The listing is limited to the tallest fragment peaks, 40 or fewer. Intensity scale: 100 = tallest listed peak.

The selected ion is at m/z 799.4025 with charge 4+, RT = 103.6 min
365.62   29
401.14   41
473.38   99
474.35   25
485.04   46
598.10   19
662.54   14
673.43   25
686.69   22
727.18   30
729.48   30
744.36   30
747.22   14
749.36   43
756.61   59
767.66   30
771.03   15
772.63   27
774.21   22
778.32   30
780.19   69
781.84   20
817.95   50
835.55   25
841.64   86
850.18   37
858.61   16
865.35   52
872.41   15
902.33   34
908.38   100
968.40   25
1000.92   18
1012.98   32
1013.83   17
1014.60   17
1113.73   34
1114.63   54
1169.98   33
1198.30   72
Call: [TMT6plex]-K[TMT6plex]AAAPAPEEEMDEC[Carbamidomethyl]EQALAAEPK[TMT6plex] plus a sodium ion in place of a proton (+21.982 Da), site not determined
Confidence: strong
Close rivals: -
Species: Homo sapiens | Measured neutral mass: 3193.581 Da
Peak labels: 365.62 = b3^2; 401.14 = b4^2; 473.38 = y2; 474.35 = y2 iso1; 485.04 = b6^2; 598.10 = b8^2; 662.54 = b9^2; 673.43 = y4; 727.18 = b10^2; 729.48 = b3; 744.36 = y5; 749.36 = y11^2; 850.18 = b12^2; 968.40 = b6; 1000.92 = y15^2; 1113.73 = y17^2; 1169.98 = b17^2; 1198.30 = y19^2

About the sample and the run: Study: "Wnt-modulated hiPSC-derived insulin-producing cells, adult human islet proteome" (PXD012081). organism=Homo sapiens. Conditions of this sample: run type: fraction series; material: hiPSC-derived pancreatic endocrine cells and adult pancreatic islets (mixed in TMT pool); extract: basic pH reversed-phase peptide fraction. The proteins had been digested by trypsin. MS/MS on Orbitrap Fusion, fragmentation by CID. Expect fragment mass errors of up to 0.5 m/z.